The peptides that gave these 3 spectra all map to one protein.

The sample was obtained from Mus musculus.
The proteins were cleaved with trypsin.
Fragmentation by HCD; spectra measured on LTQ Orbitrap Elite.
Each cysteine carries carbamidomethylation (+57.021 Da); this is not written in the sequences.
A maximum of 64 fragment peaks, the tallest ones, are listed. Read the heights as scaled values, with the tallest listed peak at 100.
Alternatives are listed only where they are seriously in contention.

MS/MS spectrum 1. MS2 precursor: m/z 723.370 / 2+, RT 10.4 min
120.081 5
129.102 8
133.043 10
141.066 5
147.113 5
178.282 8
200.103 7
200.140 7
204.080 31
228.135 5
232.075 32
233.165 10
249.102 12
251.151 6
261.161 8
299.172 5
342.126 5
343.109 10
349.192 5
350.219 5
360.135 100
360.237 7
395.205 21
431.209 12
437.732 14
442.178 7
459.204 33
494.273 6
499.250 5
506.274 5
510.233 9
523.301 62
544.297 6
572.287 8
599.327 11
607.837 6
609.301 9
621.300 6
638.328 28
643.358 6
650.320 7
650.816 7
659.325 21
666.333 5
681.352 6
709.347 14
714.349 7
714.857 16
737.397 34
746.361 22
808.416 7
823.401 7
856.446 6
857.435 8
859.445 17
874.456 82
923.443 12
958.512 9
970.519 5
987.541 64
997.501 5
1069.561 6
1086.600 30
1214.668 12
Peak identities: 147.113 (y1), 360.237 (y3), 523.301 (y4), 638.328 (y5), 737.397 (y6), 874.456 (y7), 437.732 (y7^2+), 987.541 (y8), 494.273 (y8^2+), 1086.600 (y9), 1214.668 (y10), 607.837 (y10^2+), 643.358 (y11^2+), 232.075 (b2), 360.135 (b3), 459.204 (b4), 572.287 (b5), 709.347 (b6), 808.416 (b7), 923.443 (b8), 650.320 (b11^2+), 129.102 (y1-H2O), 506.274 (y4-NH3), 621.300 (y5-NH3), 856.446 (y7-H2O), 857.435 (y7-NH3), 970.519 (y8-NH3), 599.327 (y10-NH3^2+), 342.126 (b3-H2O), 343.109 (b3-NH3), 442.178 (b4-NH3), 133.043 (a1), 204.080 (a2), 431.209 (a4), 681.352 (a6), 714.857 (prec-NH3^2+), 200.103 (int AQ), 200.140 (int QV-CO), 228.135 (int QV), 251.151 (int LH), 299.172 (int AQV), 350.219 (int VLH), 650.816 (b11^2+ isotope)
Top candidate: CAQVLHVDYGRK (prob. 99%)

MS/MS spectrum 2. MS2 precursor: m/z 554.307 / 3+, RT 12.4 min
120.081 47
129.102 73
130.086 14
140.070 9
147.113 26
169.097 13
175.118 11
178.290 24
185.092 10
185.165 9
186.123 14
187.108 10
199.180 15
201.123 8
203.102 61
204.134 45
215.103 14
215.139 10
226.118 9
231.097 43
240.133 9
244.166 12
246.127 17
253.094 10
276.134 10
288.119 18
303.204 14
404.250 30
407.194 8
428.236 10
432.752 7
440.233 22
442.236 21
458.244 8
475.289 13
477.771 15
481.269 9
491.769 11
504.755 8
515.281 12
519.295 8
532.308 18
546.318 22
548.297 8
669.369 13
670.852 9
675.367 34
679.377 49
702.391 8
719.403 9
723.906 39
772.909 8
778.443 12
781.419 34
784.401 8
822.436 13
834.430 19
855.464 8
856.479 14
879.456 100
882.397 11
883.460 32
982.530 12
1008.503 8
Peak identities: 147.113 (y1), 204.134 (y2), 303.204 (y3), 404.250 (y4), 532.308 (y5), 679.377 (y6), 778.443 (y7), 723.906 (y13^2+), 781.419 (y14^2+), 215.103 (b2), 883.460 (b8), 442.236 (b8^2+), 982.530 (b9), 491.769 (b9^2+), 129.102 (y1-H2O), 130.086 (y1-NH3), 186.123 (y2-H2O), 515.281 (y5-NH3), 772.909 (y14-NH3^2+), 670.852 (b12-H2O^2+), 187.108 (a2), 855.464 (a8), 548.297 (prec-H2O^3+), 288.119 (int SEA), 120.081 (imm(F))
Top candidate: VDKRPSEAVFQTVGK (prob. 99%)

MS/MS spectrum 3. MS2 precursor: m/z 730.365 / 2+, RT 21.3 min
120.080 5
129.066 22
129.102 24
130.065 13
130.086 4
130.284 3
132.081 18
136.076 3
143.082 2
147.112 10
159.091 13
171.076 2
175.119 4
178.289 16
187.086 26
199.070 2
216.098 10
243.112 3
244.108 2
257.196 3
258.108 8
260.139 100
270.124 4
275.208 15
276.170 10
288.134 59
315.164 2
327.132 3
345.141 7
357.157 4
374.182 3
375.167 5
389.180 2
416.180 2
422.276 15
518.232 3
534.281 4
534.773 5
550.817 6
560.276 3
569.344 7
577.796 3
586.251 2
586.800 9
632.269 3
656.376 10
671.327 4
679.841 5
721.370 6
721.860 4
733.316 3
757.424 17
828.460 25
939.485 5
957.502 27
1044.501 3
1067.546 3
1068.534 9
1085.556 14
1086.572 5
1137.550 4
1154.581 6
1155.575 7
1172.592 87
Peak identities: 147.112 (y1), 275.208 (y2), 422.276 (y3), 569.344 (y4), 656.376 (y5), 757.424 (y6), 828.460 (y7), 957.502 (y8), 1085.556 (y9), 1172.592 (y10), 586.800 (y10^2+), 679.841 (y11^2+), 288.134 (b2), 375.167 (b3), 632.269 (b5), 129.102 (y1-H2O), 130.086 (y1-NH3), 257.196 (y2-H2O), 939.485 (y8-H2O), 1067.546 (y9-H2O), 1068.534 (y9-NH3), 534.281 (y9-H2O^2+), 534.773 (y9-NH3^2+), 1154.581 (y10-H2O), 1155.575 (y10-NH3), 577.796 (y10-H2O^2+), 671.327 (y11-NH3^2+), 270.124 (b2-H2O), 357.157 (b3-H2O), 260.139 (a2), 216.098 (int SQ), 258.108 (int QE), 276.170 (int FK), 327.132 (int SQE-H2O), 345.141 (int SQE), 416.180 (int SQEA), 120.080 (imm(F)), 159.091 (imm(W))
Top candidate: TWSQEATSFFKK (prob. 99%)

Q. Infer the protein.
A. Tudor domain-containing protein 6 (Tdrd6, P61407).